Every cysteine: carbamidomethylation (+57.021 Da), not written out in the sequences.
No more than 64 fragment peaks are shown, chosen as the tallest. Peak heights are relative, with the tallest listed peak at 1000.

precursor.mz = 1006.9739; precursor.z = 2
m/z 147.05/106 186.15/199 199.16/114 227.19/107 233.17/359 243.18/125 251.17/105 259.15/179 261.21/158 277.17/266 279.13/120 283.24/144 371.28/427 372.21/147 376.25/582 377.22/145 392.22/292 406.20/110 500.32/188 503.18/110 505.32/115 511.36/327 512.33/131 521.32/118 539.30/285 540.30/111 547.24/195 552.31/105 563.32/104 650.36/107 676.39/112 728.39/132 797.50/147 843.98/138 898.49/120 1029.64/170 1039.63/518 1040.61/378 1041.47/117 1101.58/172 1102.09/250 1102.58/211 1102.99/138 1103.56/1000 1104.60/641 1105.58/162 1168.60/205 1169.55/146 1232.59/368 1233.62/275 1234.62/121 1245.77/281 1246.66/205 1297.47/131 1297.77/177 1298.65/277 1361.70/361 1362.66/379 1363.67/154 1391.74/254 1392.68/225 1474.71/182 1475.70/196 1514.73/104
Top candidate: FIDYLEEPMM(ox)EVEPVR (60%); else FIDYLEEPM(ox)MEVEPVR (40%)
These differ only in where the modification sits.
From protein: Copper amine oxidase-like protein (Nmar_0471, A9A181)
Protein positions: 726-741
Precursor neutral mass: 2011.933 Da
Peaks accounted for, taking the likeliest candidate:
233.17	a2
243.18	b2-H2O
261.21	b2
371.28	y3
372.21	y3 13C
376.25	b3
377.22	b3 13C
500.32	y4
511.36	a4
521.32	b4-H2O
539.30	b4
540.30	b4 13C
552.31	y9^2
728.39	y6
1103.56	y9
1104.60	y9 13C
1232.59	y10
1233.62	y10 13C
1361.70	y11
1362.66	y11 13C
1474.71	y12
1475.70	y12 13C

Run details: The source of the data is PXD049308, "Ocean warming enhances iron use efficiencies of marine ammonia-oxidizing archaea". Biological source: Nitrosopumilus maritimus SCM1. Recorded for this sample: strain: SCM1; material: whole cells; medium: trace metal clean medium with 1 mM ammonia. Enzyme used for proteolysis: trypsin. The mass spectrometer was Orbitrap Fusion. Low-resolution MS/MS; allow 0.5 m/z on fragment masses.